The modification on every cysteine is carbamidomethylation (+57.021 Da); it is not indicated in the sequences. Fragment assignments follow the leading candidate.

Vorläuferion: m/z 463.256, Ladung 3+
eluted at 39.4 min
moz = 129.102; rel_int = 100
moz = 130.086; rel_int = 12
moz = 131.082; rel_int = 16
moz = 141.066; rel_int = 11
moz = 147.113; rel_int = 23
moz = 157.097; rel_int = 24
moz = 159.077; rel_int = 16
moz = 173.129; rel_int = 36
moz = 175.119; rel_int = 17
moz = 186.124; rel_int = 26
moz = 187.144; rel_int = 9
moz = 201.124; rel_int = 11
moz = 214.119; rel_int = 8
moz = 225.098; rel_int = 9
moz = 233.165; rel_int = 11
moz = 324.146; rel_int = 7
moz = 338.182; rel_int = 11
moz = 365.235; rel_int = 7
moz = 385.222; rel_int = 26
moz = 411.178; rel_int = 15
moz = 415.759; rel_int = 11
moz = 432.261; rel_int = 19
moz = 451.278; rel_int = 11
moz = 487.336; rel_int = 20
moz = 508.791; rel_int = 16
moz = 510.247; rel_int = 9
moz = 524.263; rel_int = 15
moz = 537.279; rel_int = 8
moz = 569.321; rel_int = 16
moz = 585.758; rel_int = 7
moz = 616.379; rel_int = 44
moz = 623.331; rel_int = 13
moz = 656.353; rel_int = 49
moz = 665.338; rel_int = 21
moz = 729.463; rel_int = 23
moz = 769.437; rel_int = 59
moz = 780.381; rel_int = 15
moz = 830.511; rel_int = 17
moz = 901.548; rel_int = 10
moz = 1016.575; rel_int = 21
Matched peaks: 175.119 [y1 +R], 487.336 [y4 +ALK], 616.379 [y5 +E], 729.463 [y6 +I], 365.235 [y6²⁺], 830.511 [y7 +T], 415.759 [y7²⁺], 901.548 [y8 +A], 451.278 [y8²⁺], 1016.575 [y9 +D], 508.791 [y9²⁺], 159.077 [b2 +GT], 141.066 [b2-H2O], 131.082 [a2]
Putative peptide: GTNVDATIEALKR - confident
Mods: none; Chemical formula: C58H102N18O21; Calculated monoisotopic mass: 1386.7467 Da; Explained intensity: 30%; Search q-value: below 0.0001; From protein: UDP-N-acetylmuramoylalanine--D-glutamate ligase (SMUL_2531, A0AA86AN25); Measured neutral mass: 1386.746 Da; Stretches of unproven order: G1-T2, N3-V4, A10-K12
Probable second peptide in the scan: GVLSHWVK (2+, m/z 463.27): 147.113 [y1], 157.097 [b2], 432.261 [y3], 569.321 [y4], 656.353 [y5], 769.437 [y6]

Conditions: The study covers Sulfurospirillum multivorans and Sulfurospirillum cavolei NBRC 109482. Sample conditions: material: cells; extract: crude extract, short SDS gel cleanup. The digesting enzyme was trypsin. The mass spectrometer used was Orbitrap Fusion, with HCD as the fragmentation method.